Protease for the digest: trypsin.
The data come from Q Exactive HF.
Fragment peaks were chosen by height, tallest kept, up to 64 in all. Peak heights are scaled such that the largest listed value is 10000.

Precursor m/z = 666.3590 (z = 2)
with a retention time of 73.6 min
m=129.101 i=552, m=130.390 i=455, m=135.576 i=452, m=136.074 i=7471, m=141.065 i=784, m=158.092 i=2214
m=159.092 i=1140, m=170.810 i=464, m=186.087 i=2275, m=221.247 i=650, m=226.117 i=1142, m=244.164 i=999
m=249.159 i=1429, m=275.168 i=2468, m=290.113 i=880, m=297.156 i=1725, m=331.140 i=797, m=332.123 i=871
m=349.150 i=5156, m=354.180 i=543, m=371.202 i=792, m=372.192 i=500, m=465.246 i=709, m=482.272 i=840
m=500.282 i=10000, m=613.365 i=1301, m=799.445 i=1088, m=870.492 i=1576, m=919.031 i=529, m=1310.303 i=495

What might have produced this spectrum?
NAYLAWLPQAGK (prob. 0.99)

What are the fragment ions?
129.10 → y1-18
136.07 → Y immonium
158.09 → a2
159.09 → W immonium
186.09 → b2
226.12 → internal PQ
275.17 → y3
297.16 → internal PQA
331.14 → b3-18
332.12 → b3-17
349.15 → b3
500.28 → y5
613.37 → y6
799.45 → y7
870.49 → y8

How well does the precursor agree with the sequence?
+0.1 ppm, based on a calculated m/z of 666.3590.

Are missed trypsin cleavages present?
Zero missed sites.

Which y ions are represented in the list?
y3, y5, y6, y7 and y8.

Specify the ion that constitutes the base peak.
m/z 500.282, ion y5, the last 5 residues (PQAGK), charge 1+.